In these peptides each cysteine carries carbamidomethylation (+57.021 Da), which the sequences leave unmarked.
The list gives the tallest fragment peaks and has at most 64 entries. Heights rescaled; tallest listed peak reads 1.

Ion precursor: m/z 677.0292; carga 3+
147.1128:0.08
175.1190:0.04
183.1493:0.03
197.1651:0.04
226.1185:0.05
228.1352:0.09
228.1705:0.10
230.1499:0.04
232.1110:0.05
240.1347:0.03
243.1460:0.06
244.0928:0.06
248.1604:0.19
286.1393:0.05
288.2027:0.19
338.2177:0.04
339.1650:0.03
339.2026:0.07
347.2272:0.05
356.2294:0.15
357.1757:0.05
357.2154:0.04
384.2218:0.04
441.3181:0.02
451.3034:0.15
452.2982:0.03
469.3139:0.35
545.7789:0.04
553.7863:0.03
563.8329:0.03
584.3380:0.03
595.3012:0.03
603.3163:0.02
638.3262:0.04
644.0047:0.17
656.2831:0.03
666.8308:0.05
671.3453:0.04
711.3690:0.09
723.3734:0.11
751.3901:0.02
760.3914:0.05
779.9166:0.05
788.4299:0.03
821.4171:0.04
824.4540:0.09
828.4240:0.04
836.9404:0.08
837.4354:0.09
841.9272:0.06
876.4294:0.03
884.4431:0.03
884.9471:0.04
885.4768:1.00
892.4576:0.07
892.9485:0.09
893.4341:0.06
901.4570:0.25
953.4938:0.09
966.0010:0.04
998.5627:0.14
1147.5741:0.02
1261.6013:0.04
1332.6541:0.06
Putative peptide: VKENLLANGHELSNYVTK - 99%
Mods: none
Molecular formula: C89H145N25O29
Monoisotopic mass: 2028.0640 Da
Matched intensity: 42%
Backbone bonds with an ion: 15 of 17
Protein: V-type proton ATPase subunit C (NEMVEDRAFT_v1g160000, A7RL79)
Precursor neutral mass: 2028.066 Da
Peak annotations: 147.11 [y1], 248.16 [y2], 347.23 [y3], 711.37 [y6], 824.45 [y7], 953.49 [y8], 545.78 [y9²⁺], 1147.57 [y10], 1332.65 [y12], 666.83 [y12²⁺], 723.37 [y13²⁺], 779.92 [y14²⁺], 836.94 [y15²⁺], 901.46 [y16²⁺], 644.00 [y17³⁺], 228.17 [b2], 357.22 [b3], 584.34 [b5], 603.32 [b11²⁺], 760.39 [b14²⁺], 841.93 [b15²⁺], 230.15 [y2-H2O], 828.42 [y15-NH3²⁺], 892.46 [y16-H2O²⁺], 892.95 [y16-NH3²⁺], 339.20 [b3-H2O], 751.39 [b14-H2O²⁺], 339.17 [internal ENL-H2O], 357.18 [internal ENL], 837.44 [y15²⁺+i]

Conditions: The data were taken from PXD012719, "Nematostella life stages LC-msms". This sample is of Nematostella vectensis origin. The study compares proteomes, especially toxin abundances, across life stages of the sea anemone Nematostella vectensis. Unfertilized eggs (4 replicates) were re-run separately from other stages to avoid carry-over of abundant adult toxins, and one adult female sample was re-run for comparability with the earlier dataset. Digested with trypsin. Fragmentation by HCD; spectra measured on Q Exactive.